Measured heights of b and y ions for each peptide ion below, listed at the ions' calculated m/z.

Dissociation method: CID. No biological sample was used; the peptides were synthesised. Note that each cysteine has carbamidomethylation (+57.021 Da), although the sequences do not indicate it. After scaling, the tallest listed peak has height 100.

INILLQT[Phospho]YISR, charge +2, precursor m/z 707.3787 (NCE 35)
    228.134 29 "b2"
    262.151 40 "y2"
    341.218 53 "b3"
    375.235 23 "y3"
    454.302 45 "b4"
    480.731 3 "y7^2"
    537.273 4 "y8^2"
    538.298 28 "y4"
    567.386 33 "b5"
    593.815 41 "y9^2"
    650.837 12 "y10^2"
    695.445 20 "b6"
    719.312 18 "y5"
    847.371 47 "y6"
    876.459 2 "b7"
    960.455 100 "y7"
    1039.522 8 "b8"
    1073.539 74 "y8"
    1152.606 26 "b9"
    1186.623 20 "y9"
    1239.638 4 "b10"
    1300.666 1 "y10"

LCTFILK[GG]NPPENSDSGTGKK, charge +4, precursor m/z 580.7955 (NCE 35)
    274.122 10 "b2"
    275.208 2 "y2"
    289.169 6 "y6^2"
    332.229 1 "y3"
    375.170 4 "b3"
    390.198 2 "y8^2"
    406.198 26 "y12^3"
    433.277 4 "y4"
    444.213 4 "y13^3"
    447.220 5 "y9^2"
    490.298 4 "y5"
    495.776 6 "b7^2"
    511.741 1 "y10^2"
    522.238 8 "b4"
    524.925 34 "y14^3"
    552.797 28 "b8^2"
    560.267 30 "y11^2"
    562.620 37 "y15^3"
    600.315 18 "y16^3"
    601.324 10 "b9^2"
    608.794 100 "y12^2"
    635.322 20 "b5"
    649.850 15 "b10^2"
    665.815 91 "y13^2"
    683.020 100 "y18^3"
    692.357 4 "y7"
    714.371 3 "b11^2"
    725.356 3 "b19^3"
    736.364 26 "y19^3"
    748.406 14 "b6"
    771.393 2 "b12^2"
    779.389 6 "y8"
    786.884 20 "y14^2"
    843.426 5 "y15^2"
    872.422 2 "b14^2"
    893.432 1 "y9"
    899.968 6 "y16^2"
    990.544 2 "b7"
    1087.531 1 "b19^2"
    1104.587 3 "b8"

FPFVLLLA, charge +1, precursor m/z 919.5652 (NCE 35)
    392.197 1 "b3"
    429.307 2 "y4"
    491.265 6 "b4"
    528.376 4 "y5"
    604.349 17 "b5"
    675.444 40 "y6"
    717.433 78 "b6"
    830.517 100 "b7"

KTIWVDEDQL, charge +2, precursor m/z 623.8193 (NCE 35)
    230.150 5 "b2"
    260.160 13 "y2"
    314.694 1 "b5^2"
    343.234 33 "b3"
    372.208 3 "b6^2"
    375.187 19 "y3"
    494.243 19 "b8^2"
    504.230 12 "y4"
    529.313 52 "b4"
    558.272 100 "b9^2"
    628.382 39 "b5"
    718.325 38 "y6"
    743.409 28 "b6"
    872.451 44 "b7"
    904.405 60 "y7"
    987.478 50 "b8"
    1017.489 10 "y8"
    1115.537 38 "b9"
    1118.536 5 "y9"

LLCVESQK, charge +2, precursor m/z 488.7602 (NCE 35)
    227.175 21 "b2"
    362.203 9 "y3"
    375.676 23 "y6^2"
    387.206 16 "b3"
    432.218 6 "y7^2"
    590.314 23 "y5"
    615.317 4 "b5"
    750.345 100 "y6"
    830.408 2 "b7"
    863.429 4 "y7"

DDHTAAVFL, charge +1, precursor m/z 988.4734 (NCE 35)
    469.168 4 "b4"
    540.205 6 "b5"
    611.242 29 "b6"
    621.361 1 "y6"
    710.310 100 "b7"
    758.420 8 "y7"
    857.379 59 "b8"
    873.446 2 "y8"